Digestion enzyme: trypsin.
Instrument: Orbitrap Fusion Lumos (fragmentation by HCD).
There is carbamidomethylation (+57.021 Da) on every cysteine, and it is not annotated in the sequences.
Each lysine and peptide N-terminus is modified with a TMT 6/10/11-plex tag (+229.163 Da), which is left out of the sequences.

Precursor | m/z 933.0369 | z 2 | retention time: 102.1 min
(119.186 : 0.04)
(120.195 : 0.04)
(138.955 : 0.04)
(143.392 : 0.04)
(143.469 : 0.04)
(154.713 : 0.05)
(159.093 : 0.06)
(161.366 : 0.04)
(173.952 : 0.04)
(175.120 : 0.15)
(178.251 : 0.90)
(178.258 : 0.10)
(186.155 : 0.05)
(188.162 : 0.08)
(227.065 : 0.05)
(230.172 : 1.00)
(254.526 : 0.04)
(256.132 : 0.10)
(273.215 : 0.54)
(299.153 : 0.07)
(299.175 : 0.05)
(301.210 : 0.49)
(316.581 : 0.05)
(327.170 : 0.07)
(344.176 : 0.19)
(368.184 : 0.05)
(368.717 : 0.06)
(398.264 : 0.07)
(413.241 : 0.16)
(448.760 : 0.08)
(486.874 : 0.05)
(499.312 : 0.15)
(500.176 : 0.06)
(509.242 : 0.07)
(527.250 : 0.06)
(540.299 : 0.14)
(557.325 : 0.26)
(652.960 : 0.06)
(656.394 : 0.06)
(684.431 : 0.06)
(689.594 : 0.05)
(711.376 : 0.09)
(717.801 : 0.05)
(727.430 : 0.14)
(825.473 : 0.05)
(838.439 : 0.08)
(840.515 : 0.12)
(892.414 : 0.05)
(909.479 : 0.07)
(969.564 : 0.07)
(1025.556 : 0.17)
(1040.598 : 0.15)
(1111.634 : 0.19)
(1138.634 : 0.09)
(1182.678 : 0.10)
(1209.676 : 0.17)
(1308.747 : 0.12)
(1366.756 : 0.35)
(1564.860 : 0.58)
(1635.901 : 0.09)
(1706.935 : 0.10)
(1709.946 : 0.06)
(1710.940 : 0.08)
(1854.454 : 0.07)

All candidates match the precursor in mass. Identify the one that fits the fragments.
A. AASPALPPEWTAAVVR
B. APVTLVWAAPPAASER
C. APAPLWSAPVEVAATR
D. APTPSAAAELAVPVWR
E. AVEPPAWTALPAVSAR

APTPSAAAELAVPVWR, option D.

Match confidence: 99%
Peak labels:
m/z 230.17: whole tag
m/z 1564.86: y15
m/z 273.22: a1
m/z 301.21: b1
m/z 1366.76: y13
m/z 557.33: y4
m/z 344.18: y2-NH3
m/z 1111.63: y10
m/z 1209.68: b11
m/z 1025.56: b9
m/z 413.24: internal ELAV
m/z 1040.60: y9
m/z 175.12: y1
m/z 499.31: b3
m/z 540.30: y4-NH3
m/z 727.43: y6
m/z 840.52: y7
m/z 1308.75: b12
m/z 1182.68: y11
m/z 256.13: internal PSA
m/z 1138.63: b10
m/z 398.26: b2
m/z 969.56: y8
m/z 327.17: internal PSAA
m/z 656.39: y5
m/z 527.25: internal PSAAAE
m/z 159.09: imm. W
m/z 825.47: b7